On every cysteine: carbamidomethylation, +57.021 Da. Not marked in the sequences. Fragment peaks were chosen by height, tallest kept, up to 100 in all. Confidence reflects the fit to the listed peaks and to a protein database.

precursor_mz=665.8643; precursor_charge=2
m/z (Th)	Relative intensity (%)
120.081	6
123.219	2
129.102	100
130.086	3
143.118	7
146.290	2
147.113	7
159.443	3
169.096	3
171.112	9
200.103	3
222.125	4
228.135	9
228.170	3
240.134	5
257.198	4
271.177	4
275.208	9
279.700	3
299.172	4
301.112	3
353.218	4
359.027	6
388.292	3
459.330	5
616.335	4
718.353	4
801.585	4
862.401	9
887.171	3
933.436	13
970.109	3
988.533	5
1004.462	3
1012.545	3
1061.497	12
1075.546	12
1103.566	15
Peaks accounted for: y1 (147.113); y2 (275.208); y3 (388.292); y4 (459.330); y9 (988.533); y10 (1103.566); y11 2+ (616.335); b2 (228.170); y1-H2O (129.102); y1-NH3 (130.086); y2-H2O (257.198)
Best hit: VKDGDDLEAIKK
Estimated probability: 0.99
Lower-ranked matches: none found
Intensity explained: 53%

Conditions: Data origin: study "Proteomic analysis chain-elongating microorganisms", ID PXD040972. A chain-elongating enrichment culture dominated by Clostridium kluyveri was grown in batch bioreactors with ethanol as the only substrate (or with added acetate or butyrate) to test whether the catabolic stoichiometry shifts, for example to direct ethanol-to-hexanoate conversion. Whole-cell shotgun proteomics compared biomass from the inoculum with samples taken at the start of later metabolic phases of the ethanol-only batch, each injected in technical replicate. Recorded for this sample: organism: Clostridium kluyveri-dominated enrichment culture; material: cell pellet; medium: mineral medium. For digestion, trypsin was used. Tandem mass spectra were obtained on Q Exactive by means of HCD fragmentation.